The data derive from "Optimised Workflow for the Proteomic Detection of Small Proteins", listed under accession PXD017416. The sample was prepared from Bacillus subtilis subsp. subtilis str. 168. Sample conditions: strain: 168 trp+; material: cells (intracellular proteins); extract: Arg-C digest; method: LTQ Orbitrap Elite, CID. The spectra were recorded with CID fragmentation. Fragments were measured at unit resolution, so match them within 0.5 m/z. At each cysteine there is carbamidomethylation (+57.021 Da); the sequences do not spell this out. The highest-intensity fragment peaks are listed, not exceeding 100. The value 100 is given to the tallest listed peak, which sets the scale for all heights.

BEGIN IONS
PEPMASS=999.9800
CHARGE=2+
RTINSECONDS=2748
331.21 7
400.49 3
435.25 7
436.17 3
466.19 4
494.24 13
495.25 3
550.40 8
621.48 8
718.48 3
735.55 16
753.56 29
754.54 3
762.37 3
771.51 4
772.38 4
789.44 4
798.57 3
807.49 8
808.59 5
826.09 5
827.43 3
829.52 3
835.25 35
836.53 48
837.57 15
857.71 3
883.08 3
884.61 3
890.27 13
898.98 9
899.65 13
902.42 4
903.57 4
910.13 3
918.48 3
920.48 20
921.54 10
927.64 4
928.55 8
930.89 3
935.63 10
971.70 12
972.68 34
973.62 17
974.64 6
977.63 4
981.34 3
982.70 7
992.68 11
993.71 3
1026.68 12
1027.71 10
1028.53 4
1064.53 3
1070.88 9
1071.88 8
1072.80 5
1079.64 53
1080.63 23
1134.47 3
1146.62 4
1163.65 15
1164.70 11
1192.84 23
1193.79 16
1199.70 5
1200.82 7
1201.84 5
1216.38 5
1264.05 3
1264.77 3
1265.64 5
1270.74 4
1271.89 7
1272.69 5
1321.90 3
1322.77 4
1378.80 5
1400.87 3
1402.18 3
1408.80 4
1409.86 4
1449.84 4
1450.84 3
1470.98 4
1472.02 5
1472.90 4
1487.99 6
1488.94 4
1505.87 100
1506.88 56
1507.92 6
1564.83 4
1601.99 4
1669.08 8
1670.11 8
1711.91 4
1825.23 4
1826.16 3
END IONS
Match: AMQYPSEISGVTNADFLR, 0.99
Theoretical neutral mass: 1997.9517 Da; Error: -3.1 ppm; Intensity explained: 68%; Bond coverage: 15 of 17; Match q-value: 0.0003; Taxon: Bacillus subtilis; Specificity: one end was not made by the enzyme; Residues the ladder does not order: A1-M2, L17-R18
Assigned peaks: 331.21 [b(3)] | 435.25 [y(3)] | 436.17 [y(3) M+1] | 494.24 [b(4)] | 495.25 [b(4) M+1] | 550.40 [y(4)] | 621.48 [y(5)] | 718.48 [y(6)-NH3] | 735.55 [y(6)] | 753.56 [y(14)(2+)] | 789.44 [b(7)-H2O] | 807.49 [b(7)] | 808.59 [b(7) M+1] | 835.25 [y(15)(2+)] | 836.53 [y(7)] | 837.57 [y(7) M+1] | 890.27 [y(16)-H2O(2+)] | 898.98 [y(16)(2+)] | 902.42 [b(8)-H2O] | 903.57 [b(8)-NH3] | 918.48 [y(8)-NH3] | 920.48 [b(8)] | 921.54 [b(8) M+1] | 935.63 [y(8)] | 992.68 [y(9)] | 993.71 [y(9) M+1] | 1064.53 [b(10)] | 1079.64 [y(10)] | 1080.63 [y(10) M+1] | 1146.62 [b(11)-NH3] | 1163.65 [b(11)] | 1164.70 [b(11) M+1] | 1192.84 [y(11)] | 1193.79 [y(11) M+1] | 1264.77 [b(12)] | 1321.90 [y(12)] | 1378.80 [b(13)] | 1408.80 [y(13)] | 1409.86 [y(13) M+1] | 1449.84 [b(14)] | 1450.84 [b(14) M+1] | 1505.87 [y(14)] | 1506.88 [y(14) M+1] | 1564.83 [b(15)] | 1669.08 [y(15)] | 1670.11 [y(15) M+1] | 1711.91 [b(16)]